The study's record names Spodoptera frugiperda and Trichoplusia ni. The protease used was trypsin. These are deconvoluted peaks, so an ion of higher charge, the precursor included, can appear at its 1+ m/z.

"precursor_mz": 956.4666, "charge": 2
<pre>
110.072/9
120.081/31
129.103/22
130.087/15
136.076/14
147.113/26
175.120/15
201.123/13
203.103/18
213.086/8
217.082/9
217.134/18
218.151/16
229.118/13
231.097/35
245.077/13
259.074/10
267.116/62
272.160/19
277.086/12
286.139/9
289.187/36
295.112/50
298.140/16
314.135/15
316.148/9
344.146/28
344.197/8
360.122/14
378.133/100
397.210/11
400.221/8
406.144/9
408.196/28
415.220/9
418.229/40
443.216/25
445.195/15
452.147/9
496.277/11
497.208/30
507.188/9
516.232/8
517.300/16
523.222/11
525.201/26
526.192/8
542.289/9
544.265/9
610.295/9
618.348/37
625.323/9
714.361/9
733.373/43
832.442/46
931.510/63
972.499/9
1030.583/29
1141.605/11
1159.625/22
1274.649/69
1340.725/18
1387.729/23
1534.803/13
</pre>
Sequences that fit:
1. TEM(ox)FIDEVVVDTVEAAK | 99%
Modified residues: oxidation on M3
Elemental formula: C83H134N18O31S
Precursor error: +0.2 ppm
Matched intensity: 85%
Backbone bonds with an ion: 15 of 16
Order taken from the database: T1-E2
Peak identities:
<pre>
110.072/9 <none>
120.081/31 <F immonium>
129.103/22 <y1-H2O>
130.087/15 <y1-NH3>
136.076/14 <none>
147.113/26 <y1>
175.120/15 <none>
201.123/13 <y2-NH3>
203.103/18 <a2>
213.086/8 <b2-H2O>
217.082/9 <internal DT>
217.134/18 <none>
218.151/16 <y2>
229.118/13 <internal ID>
231.097/35 <b2>
245.077/13 <internal DE>
259.074/10 <internal EM(ox)-H2O>
267.116/62 <internal M(ox)F-CO>
272.160/19 <y3-NH3>
277.086/12 <internal EM(ox)>
286.139/9 <none>
289.187/36 <y3>
295.112/50 <internal M(ox)F>
298.140/16 <internal VDT-H2O>
314.135/15 <b3-CH4SO>
316.148/9 <internal VDT>
344.146/28 <internal DEV>
344.197/8 <none>
360.122/14 <b3-H2O>
378.133/100 <b3>
397.210/11 <none>
400.221/8 <y4-H2O>
406.144/9 <none>
408.196/28 <internal M(ox)FI>
415.220/9 <internal VVDT>
418.229/40 <y4>
443.216/25 <internal DEVV>
445.195/15 <internal DTVE>
452.147/9 <none>
496.277/11 <none>
497.208/30 <a4>
507.188/9 <b4-H2O>
516.232/8 <none>
517.300/16 <y5>
523.222/11 <internal M(ox)FID>
525.201/26 <b4>
526.192/8 <none>
542.289/9 <none>
544.265/9 <none>
610.295/9 <none>
618.348/37 <y6>
625.323/9 <none>
714.361/9 <none>
733.373/43 <y7>
832.442/46 <y8>
931.510/63 <y9>
972.499/9 <none>
1030.583/29 <y10>
1141.605/11 <y11-H2O>
1159.625/22 <y11>
1274.649/69 <y12>
1340.725/18 <none>
1387.729/23 <y13>
1534.803/13 <y14>
</pre>